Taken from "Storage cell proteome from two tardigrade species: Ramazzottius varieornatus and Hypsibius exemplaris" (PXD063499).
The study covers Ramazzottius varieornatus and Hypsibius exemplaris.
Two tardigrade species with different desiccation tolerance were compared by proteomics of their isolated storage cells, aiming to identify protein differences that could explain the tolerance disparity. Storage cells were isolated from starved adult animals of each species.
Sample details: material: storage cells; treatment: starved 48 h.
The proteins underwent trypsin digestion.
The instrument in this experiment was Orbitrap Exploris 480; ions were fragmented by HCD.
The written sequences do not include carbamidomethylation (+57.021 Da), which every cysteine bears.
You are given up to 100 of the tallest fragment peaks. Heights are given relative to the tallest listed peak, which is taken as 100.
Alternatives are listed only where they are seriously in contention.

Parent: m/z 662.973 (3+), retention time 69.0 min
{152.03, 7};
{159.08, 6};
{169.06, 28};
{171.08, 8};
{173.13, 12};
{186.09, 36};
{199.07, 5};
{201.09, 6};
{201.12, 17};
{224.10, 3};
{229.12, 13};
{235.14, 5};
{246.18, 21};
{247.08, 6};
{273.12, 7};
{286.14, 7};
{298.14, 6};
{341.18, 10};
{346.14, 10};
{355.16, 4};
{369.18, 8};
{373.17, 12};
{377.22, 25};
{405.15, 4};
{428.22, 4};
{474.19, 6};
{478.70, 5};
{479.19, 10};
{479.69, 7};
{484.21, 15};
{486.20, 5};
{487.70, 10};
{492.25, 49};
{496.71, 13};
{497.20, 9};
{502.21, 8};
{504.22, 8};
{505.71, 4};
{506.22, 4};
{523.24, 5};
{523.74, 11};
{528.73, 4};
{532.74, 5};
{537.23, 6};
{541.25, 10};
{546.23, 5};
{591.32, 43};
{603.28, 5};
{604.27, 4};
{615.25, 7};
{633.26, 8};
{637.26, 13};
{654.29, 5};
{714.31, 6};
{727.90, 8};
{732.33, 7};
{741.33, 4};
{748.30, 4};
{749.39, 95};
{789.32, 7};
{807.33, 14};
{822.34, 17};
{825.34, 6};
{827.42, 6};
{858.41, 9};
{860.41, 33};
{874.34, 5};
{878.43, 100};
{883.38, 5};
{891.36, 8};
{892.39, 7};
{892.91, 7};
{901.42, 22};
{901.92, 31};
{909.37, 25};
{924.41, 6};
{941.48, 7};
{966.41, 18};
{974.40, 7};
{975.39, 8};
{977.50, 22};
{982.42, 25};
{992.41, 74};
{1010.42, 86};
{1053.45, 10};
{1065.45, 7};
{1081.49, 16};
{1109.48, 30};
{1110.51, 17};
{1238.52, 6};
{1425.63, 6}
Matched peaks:
159.08 → internal SA
169.06 → b2-NH3
173.13 → internal TV-CO
186.09 → b2
201.12 → internal TV
229.12 → internal VE
246.18 → y2
247.08 → internal DM
273.12 → b3
286.14 → internal AVD
346.14 → internal VDM
373.17 → internal SAVD
377.22 → y3
492.25 → y4
496.71 → b9-H2O 2+
497.20 → b9-NH3 2+
505.71 → b9 2+
506.22 → b9 2+ 13C
591.32 → y5
749.39 → y7
822.34 → b7
860.41 → y8-H2O
878.43 → y8
891.36 → b8-H2O
892.91 → y16-NH3 2+
901.42 → y16 2+
901.92 → y16 2+ 13C
909.37 → b8
977.50 → y9
982.42 → a9
992.41 → b9-H2O
1010.42 → b9
1081.49 → a10
1109.48 → b10
1238.52 → b11
Peptide candidates:
#1 GQSYRDDSTVESAVDMVK (0.99)
Monoisotopic mass: 1985.9000 Da | Explained intensity: 69% | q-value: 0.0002 | Protein's organism: Ramazzottius varieornatus